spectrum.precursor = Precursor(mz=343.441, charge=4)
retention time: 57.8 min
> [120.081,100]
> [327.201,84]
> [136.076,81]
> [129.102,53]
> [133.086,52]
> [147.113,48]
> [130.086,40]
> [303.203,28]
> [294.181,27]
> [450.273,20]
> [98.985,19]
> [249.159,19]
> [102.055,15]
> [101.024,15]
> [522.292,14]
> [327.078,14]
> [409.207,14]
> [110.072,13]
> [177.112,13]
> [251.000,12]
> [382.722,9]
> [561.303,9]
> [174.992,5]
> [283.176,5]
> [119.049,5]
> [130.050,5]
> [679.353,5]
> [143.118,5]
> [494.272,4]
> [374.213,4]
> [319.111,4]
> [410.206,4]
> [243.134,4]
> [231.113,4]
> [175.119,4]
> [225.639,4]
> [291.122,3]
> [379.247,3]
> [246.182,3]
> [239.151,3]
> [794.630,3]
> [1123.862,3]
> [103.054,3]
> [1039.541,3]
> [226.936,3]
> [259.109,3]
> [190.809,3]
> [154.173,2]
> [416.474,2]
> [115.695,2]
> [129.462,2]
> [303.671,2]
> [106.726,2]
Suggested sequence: HKLDQGIEFGVK, 99%
Elemental formula: C62H99N17O18
Matched intensity: 43%
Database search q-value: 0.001
Precursor neutral mass: 1369.735 Da
Peak annotations: imm. E at 102.06, imm. H at 110.07, imm. F at 120.08, y(1)-H2O at 129.10, y(1)-NH3 at 130.09, y(1) at 147.11, y(4)++ at 225.64, y(2) at 246.18, y(3) at 303.20, b(3) at 379.25, y(4) at 450.27, b(4) at 494.27, y(5)-H2O at 561.30, b(6) at 679.35

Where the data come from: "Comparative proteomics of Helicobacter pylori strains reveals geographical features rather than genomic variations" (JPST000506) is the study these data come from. Conditions of this sample: organism: Helicobacter pylori. The sample was digested using trypsin.